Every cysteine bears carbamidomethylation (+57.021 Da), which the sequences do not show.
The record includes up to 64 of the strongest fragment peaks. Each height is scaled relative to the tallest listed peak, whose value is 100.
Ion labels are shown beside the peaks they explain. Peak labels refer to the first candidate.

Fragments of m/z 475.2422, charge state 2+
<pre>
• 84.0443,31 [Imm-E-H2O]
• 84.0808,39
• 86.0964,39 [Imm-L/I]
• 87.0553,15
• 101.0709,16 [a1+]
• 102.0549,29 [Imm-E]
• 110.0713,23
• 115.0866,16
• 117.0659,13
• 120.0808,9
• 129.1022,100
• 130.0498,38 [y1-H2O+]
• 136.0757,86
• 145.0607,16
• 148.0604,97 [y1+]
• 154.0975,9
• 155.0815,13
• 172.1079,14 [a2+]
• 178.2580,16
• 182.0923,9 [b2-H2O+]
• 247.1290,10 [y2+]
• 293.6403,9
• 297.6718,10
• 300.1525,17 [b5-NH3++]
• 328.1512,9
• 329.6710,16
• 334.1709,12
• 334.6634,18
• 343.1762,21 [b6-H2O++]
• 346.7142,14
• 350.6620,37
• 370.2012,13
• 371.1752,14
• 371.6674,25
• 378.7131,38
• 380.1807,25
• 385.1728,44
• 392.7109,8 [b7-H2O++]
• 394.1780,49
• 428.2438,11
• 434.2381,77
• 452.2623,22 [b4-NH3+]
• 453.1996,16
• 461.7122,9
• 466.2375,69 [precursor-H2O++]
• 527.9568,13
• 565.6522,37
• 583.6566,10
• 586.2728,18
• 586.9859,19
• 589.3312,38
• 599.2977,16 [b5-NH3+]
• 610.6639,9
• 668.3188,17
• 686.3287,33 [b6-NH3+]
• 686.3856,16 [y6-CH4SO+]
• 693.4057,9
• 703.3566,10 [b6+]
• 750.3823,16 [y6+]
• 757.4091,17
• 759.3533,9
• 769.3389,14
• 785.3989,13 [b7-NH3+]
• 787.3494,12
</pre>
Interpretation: QALRM(+15.99)SVE
ID confidence: strong
Could also be: nothing close
Mods: oxidation on M5 | Formula: C38H68N12O14S | Calculated monoisotopic mass: 948.4699 Da | Precursor error: -0.0 ppm | Share of listed intensity explained: 34% | Bond coverage: 3 of 7 | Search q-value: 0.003 | Protein: Keratin, type I cytoskeletal 19 (KRT19, P08727) | Observed mass: 948.470 Da

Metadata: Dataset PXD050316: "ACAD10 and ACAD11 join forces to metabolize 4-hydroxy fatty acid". Sample origin: Homo sapiens. Experimental condition: material: cell lysate affinity pull-down; extract: anti-HA pull-down. Enzyme used for proteolysis: Glu-C. Spectra were acquired by HCD fragmentation; the instrument was Orbitrap Fusion Lumos.